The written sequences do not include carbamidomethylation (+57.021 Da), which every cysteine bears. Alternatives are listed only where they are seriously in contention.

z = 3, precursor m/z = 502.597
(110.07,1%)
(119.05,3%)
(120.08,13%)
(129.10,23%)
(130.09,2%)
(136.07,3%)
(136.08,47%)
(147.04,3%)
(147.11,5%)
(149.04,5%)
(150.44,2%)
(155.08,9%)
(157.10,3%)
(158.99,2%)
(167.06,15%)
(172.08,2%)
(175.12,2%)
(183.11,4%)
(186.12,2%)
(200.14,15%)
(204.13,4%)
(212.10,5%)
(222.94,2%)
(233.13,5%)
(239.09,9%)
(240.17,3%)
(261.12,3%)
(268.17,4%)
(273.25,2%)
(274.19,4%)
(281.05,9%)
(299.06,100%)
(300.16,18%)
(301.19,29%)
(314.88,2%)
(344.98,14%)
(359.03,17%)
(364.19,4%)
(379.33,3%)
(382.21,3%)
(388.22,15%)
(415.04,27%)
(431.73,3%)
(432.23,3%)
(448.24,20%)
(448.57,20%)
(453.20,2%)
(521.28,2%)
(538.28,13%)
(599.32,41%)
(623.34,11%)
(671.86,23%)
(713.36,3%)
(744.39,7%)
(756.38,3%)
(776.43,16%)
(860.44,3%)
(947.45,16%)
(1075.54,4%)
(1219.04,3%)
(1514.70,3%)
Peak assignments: {"immonium Y": 136.08, "y6": 599.32, "y3": 301.19, "y1-H2O": 129.10, "y13²⁺": 671.86, "y13³⁺ M+1": 448.57, "y13³⁺": 448.24, "y6²⁺": 300.16, "y9": 947.45, "y4": 388.22, "y10²⁺": 538.28, "immonium F": 120.08, "y12²⁺": 623.34, "internal-PG": 155.08, "y1": 147.11, "a2": 233.13, "internal-NP": 212.10, "y10": 1075.54, "internal-PGI": 268.17, "y2": 204.13, "y7": 713.36, "y8": 860.44, "b2": 261.12, "y1-NH3": 130.09, "y2-H2O": 186.12}
Interpretation: YPGIKSFNPNSPGK [0.99]
Mods: none
Molecular formula: C69H104N18O20
Calculated monoisotopic mass: 1504.7674 Da
Share of listed intensity explained: 53%
Backbone bonds with an ion: 11 of 13
Taxon: Homo sapiens
Stretches of unproven order: G3-I4, P9-N10

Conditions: The sample comes from Homo sapiens. Digest: trypsin. The technique used to fragment the peptides was HCD.